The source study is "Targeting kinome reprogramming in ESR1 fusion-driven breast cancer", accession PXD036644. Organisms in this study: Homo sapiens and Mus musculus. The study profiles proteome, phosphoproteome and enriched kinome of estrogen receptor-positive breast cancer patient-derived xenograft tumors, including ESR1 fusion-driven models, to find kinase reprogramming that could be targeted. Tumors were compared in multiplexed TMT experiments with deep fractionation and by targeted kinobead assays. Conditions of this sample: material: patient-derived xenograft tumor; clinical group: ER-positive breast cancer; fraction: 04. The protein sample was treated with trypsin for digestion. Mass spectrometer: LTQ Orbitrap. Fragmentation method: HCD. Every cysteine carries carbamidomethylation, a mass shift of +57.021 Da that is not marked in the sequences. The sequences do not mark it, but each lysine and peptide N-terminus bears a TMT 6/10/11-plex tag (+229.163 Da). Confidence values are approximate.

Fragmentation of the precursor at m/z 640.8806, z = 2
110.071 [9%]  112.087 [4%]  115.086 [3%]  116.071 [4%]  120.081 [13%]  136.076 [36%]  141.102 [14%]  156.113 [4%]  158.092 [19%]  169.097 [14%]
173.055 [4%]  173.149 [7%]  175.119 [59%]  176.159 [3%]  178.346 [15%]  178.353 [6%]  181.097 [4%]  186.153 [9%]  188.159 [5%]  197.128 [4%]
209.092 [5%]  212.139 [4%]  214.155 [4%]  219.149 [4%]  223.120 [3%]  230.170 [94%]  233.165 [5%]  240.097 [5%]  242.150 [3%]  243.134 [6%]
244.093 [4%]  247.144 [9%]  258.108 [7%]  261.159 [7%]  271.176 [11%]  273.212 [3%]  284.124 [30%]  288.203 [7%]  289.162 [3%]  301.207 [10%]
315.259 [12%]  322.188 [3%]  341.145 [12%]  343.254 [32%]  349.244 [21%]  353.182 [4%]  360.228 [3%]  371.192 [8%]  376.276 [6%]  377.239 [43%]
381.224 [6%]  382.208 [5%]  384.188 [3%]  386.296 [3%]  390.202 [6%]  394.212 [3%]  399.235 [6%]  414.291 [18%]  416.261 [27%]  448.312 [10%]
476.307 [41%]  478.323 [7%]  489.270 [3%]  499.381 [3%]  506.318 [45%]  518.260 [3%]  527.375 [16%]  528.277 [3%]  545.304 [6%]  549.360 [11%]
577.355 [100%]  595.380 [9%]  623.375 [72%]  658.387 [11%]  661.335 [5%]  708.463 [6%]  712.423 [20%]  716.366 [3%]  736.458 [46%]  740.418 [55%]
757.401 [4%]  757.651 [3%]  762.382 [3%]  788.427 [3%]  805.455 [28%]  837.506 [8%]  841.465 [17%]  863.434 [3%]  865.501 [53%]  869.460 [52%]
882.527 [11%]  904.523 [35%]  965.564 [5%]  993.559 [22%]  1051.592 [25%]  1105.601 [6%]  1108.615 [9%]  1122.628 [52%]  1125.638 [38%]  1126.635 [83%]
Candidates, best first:
#1 FVFLEQLR [99%]
Modified residues: only the fixed ones; Molecular formula: C59[13C]4H98N13[15N]O14; Monoisotopic mass: 1279.7491 Da; Bond coverage: 7 of 7; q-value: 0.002; From protein: Mitochondrial dicarboxylate carrier (SLC25A10, Q9UBX3); Protein positions: 271-278; Precursor neutral mass: 1279.747 Da; Cleavage: one end was not made by the enzyme; Order taken from the database: none
Explained peaks:
  112.09 imm. R-17
  120.08 imm. F
  158.09 y1-17
  175.12 y1
  230.17 intact tag
  271.18 y2-17
  288.20 y2
  349.24 a1
  353.18 int. LEQ-18
  360.23 int. VFL
  371.19 int. LEQ
  377.24 b1
  390.20 int. FLE
  399.24 y3-17
  416.26 y3
  448.31 a2
  476.31 b2
  489.27 int. VFLE
  518.26 int. FLEQ
  528.28 y4-17
  545.30 y4
  595.38 a3
  623.38 b3
  658.39 y5
  708.46 a4
  736.46 b4
  788.43 y6-17
  805.46 y6
  837.51 a5
  865.50 b5
  904.52 y7
  965.56 a6
  993.56 b6